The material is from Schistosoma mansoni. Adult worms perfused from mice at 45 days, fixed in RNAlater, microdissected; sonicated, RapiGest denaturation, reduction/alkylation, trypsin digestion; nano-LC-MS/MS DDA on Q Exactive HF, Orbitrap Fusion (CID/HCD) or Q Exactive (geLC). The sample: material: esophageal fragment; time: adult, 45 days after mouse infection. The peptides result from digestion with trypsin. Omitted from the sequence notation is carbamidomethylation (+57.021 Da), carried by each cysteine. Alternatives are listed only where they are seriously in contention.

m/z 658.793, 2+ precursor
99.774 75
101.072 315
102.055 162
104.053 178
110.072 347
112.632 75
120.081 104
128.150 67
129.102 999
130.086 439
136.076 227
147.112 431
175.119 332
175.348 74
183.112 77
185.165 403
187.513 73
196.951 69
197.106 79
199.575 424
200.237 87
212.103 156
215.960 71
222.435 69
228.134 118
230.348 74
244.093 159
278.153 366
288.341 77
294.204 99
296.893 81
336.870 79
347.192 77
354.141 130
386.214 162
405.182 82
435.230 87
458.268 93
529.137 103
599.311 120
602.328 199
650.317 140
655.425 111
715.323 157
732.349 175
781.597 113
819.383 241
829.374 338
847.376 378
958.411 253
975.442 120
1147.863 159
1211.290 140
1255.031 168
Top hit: [-17.0265]-QMVQDQQEAEK
Probability: 0.99
Alternative assignments: none found
Elemental formula: C53H85N15O22S | Calculated mass: 1315.5714 Da | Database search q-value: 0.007 | Observed mass: 1315.571 Da | Order taken from the database: Q1-V3, Q6-E8, A9-E10
Identified fragments:
147.112  y1 +K
347.192  y3 +AE
732.349  y6 +QQE
847.376  y7 +D
975.442  y8 +Q
129.102  y1-H2O
130.086  y1-NH3
715.323  y6-NH3
829.374  y7-H2O
958.411  y8-NH3
101.072  Imm-Q
102.055  Imm-E
104.053  Imm-M